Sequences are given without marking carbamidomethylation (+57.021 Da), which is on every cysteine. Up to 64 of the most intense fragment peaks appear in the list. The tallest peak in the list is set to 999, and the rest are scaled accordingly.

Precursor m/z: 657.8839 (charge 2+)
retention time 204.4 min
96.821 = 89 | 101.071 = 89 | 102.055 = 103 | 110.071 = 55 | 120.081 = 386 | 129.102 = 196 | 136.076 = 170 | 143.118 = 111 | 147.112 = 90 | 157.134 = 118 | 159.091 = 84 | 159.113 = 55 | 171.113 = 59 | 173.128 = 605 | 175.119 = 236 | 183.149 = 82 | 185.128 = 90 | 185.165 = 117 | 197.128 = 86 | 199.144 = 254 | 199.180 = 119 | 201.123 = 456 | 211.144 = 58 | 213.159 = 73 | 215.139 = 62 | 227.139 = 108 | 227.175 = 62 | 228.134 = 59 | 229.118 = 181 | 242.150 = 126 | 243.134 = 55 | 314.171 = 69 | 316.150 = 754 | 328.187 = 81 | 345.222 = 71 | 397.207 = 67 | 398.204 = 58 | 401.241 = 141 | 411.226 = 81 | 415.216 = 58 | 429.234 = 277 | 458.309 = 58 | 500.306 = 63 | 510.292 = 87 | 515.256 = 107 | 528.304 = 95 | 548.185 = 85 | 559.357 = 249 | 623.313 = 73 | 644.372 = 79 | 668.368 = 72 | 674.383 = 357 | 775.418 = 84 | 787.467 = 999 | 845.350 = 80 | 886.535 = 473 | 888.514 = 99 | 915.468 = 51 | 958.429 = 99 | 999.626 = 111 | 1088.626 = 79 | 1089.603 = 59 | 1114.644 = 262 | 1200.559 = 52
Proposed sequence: SLDLVIDTIVAR, 99%
Mods: none
Formula: C58H103N15O19
Calculated monoisotopic mass: 1313.7555 Da
Bonds covered: 9 of 11
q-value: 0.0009
Precursor neutral mass: 1313.753 Da
Cleavage: one end was not made by the enzyme
Fragment matches: y1 +R at 175.12, y3 +VA at 345.22, y4 +I at 458.31, y5 +T at 559.36, y6 +D at 674.38, y7 +I at 787.47, y8 +V at 886.54, y9 +L at 999.63, y10 +D at 1114.64, b2 +SL at 201.12, b3 +D at 316.15, b4 +L at 429.23, b5 +V at 528.30, b4-H2O at 411.23, b5-H2O at 510.29, a2 at 173.13, a4 at 401.24, a5 at 500.31, int. VA-CO at 143.12, int. VA at 171.11, int. LV-CO at 185.17, int. TI-H2O at 197.13, int. LV at 213.16, int. TI at 215.14, int. LD at 229.12, int. DLV at 328.19

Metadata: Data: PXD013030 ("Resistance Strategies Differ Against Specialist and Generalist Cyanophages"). Conditions of this sample: organism: Synechococcus; treatment: cyanophage infection. Protein cleavage by trypsin. Instrument: Q Exactive (fragmentation by HCD).